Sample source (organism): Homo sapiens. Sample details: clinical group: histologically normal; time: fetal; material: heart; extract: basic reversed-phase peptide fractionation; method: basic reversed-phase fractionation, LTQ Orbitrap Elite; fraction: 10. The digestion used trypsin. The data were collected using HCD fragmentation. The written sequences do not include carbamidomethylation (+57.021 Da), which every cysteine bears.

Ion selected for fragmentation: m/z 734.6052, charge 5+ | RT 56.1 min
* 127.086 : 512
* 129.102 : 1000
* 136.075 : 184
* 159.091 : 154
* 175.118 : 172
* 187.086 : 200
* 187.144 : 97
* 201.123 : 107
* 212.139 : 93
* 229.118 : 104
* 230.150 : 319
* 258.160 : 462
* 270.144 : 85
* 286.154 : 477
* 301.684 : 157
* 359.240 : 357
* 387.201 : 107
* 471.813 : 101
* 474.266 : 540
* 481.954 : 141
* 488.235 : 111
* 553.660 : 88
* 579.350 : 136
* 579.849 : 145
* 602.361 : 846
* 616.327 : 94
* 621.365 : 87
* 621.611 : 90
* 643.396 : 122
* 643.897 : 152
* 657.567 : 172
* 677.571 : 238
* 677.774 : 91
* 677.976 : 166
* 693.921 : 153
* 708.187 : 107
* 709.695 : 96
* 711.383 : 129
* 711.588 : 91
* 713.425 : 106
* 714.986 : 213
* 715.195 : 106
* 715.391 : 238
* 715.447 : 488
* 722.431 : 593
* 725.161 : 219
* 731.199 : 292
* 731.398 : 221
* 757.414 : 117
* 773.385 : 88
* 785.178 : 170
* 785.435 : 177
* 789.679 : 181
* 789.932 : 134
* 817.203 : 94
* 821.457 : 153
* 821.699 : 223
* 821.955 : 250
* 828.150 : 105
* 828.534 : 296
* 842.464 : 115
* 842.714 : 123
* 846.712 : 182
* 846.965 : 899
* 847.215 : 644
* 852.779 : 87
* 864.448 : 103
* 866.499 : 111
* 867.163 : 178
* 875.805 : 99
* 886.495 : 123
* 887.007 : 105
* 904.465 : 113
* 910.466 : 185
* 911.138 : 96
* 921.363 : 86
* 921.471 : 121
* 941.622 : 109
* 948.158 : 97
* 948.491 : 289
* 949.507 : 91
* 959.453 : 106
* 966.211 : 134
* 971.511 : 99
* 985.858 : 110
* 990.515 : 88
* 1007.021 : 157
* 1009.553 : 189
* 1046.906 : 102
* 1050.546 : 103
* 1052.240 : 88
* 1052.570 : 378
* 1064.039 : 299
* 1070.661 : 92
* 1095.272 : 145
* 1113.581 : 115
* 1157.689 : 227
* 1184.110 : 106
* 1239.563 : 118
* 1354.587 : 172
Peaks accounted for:
y1+	175.118
y3+	359.240
y4+	474.266
y5+	602.361
y5++	301.684
y6+	715.447
y7+	828.534
y8+	941.622
y9+	1070.661
y10+	1157.689
y10++	579.350
y11++	643.396
y12++	693.921
y13++	722.431
y13+++	481.954
y16++	886.495
y22+++	828.150
y23+++	866.499
y26+++	966.211
y28+++	1052.240
y30^5	677.571
b2+	286.154
b3+	387.201
b6+	773.385
b8+	959.453
b16++	949.507
b17++	1007.021
b18++	1064.039
b18+++	709.695
b19++	1113.581
y13-H2O++	713.425
b21-NH3++	1184.110
a2+	258.160
prec-NH3^5	731.199
int TKEE	488.235
imm W	159.091
y10++ isotope	579.849
y11++ isotope	643.897
y30^5 isotope	677.774
y30^5 2nd isotope	677.976
prec-NH3^5 isotope	731.398
Sequences that fit:
1. VWTKEEGELDKDRVVIDNVGTKSELIIKDALR (prob. 99%)
Elemental formula: C161H270N44O53
Error: +3.0 ppm
Share of listed intensity explained: 44%
Bond coverage: 22 of 31
From protein: Titin (TTN, Q8WZ42)
Precursor neutral mass: 3667.990 Da
Residues whose order the peaks leave open: V1-W2, G7-E8, K11-I16, A30-L31